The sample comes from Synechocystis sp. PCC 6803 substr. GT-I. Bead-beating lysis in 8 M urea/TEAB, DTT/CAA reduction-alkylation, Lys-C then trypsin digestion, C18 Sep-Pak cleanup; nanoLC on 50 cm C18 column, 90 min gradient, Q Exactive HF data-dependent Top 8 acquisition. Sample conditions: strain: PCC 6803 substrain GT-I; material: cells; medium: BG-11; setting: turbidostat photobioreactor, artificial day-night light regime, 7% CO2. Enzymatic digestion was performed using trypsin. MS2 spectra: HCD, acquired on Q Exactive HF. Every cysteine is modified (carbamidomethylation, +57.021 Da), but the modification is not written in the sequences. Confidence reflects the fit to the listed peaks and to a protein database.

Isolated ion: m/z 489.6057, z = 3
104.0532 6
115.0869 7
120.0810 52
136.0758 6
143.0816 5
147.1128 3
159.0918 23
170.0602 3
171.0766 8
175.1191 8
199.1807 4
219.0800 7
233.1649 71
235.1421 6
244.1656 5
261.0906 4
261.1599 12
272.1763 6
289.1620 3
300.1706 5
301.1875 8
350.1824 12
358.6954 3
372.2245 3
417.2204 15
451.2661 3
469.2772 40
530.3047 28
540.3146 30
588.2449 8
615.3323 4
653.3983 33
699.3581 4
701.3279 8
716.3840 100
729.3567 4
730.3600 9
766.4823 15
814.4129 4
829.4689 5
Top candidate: AAMEQGLLLAPAGPK
Assignment confidence: 99%
PTMs: none; Cleavages seen: 10 of 14; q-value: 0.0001; Source protein: Acetylornithine aminotransferase (argD, P73133); Location: 385-399; Protein's organism: Synechocystis sp.; Measured neutral mass: 1465.795 Da
Peak labels: 104.0532: M immonium, 115.0869: a2, 143.0816: b2, 147.1128: y1, 235.1421: y5^2, 244.1656: y2, 301.1875: y3, 372.2245: y4, 469.2772: y5, 540.3146: y6, 588.2449: b6, 653.3983: y7, 701.3279: b7, 766.4823: y8, 814.4129: b8